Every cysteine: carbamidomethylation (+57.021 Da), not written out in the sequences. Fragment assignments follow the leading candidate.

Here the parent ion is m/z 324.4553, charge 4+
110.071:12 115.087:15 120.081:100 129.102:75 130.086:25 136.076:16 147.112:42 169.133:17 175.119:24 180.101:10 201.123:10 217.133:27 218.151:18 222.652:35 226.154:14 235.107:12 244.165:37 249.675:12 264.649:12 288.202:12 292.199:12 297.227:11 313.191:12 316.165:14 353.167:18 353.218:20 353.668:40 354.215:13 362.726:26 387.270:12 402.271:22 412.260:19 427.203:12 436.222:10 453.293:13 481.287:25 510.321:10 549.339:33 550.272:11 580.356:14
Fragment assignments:
y1 +K: 147.11
y2 +P: 244.17
y6++: 362.73
y7++ +V: 412.26
y9++ +PV: 510.32
y1-H2O: 129.10
y1-NH3: 130.09
y2-H2O: 226.15
y6-NH3++: 354.22
int VQRP: 481.29
int PVVQR: 580.36
Imm-F: 120.08
Top hit: FKPVVQRPVPK, probability 0.99
Chemical formula: C62H103N17O13; Theoretical neutral mass: 1293.7921 Da; Precursor error: -0.0 ppm; Explained intensity: 46%; Cleavages seen: 5 of 10; Protein: Protein cordon-bleu (COBL, O75128); Species: Homo sapiens; Observed mass: 1293.792 Da

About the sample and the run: The sample is from Homo sapiens. The sample: material: primary fallopian tube epithelial cells. Protease: trypsin. Note that fragmentation was by HCD.